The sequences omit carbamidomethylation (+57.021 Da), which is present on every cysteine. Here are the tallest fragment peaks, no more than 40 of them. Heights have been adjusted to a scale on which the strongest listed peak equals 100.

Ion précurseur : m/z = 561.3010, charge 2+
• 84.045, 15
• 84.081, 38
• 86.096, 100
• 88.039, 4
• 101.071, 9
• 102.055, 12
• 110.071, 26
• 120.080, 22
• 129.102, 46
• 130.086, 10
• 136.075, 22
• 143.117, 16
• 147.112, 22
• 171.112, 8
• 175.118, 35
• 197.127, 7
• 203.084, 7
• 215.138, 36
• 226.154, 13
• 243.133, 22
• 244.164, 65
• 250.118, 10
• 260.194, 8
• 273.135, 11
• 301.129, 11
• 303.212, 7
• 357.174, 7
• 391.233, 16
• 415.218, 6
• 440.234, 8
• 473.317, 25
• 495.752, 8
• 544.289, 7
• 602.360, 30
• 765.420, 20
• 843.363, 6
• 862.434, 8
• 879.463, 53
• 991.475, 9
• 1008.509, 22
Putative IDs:
* IENYEGIKR, probability 0.99
Modified residues: none; Theoretical neutral mass: 1120.5877 Da; Precursor mass error: -0.2 ppm; Explained intensity: 62%; Bonds covered: 7 of 8; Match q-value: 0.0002; Measured neutral mass: 1120.587 Da; Order taken from the database: G6-I7
Identified fragments: 86.096 [imm(L/I)], 879.463 [y7], 84.081 [imm(K-NH3)], 215.138 [a2], 175.118 [y1], 602.360 [y5], 473.317 [y4], 243.133 [b2], 1008.509 [y8], 136.075 [imm(Y)], 765.420 [y6], 143.117 [GI-CO internal], 84.045 [imm(E-H2O)], 102.055 [imm(E)], 991.475 [y8-NH3], 862.434 [y7-NH3], 440.234 [y7²⁺], 495.752 [y8-H2O²⁺], 171.112 [GI internal], 357.174 [b3], 303.212 [y2]

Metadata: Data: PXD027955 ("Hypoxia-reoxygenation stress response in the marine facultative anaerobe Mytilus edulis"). Organism: Mytilus edulis. Conditions of this sample: material: digestive gland mitochondria; extract: phosphoprotein enrichment; treatment: hypoxia-reoxygenation (10 min anoxia, 15 min reoxygenation). Proteins were proteolysed with trypsin. Source instrument: Q Exactive.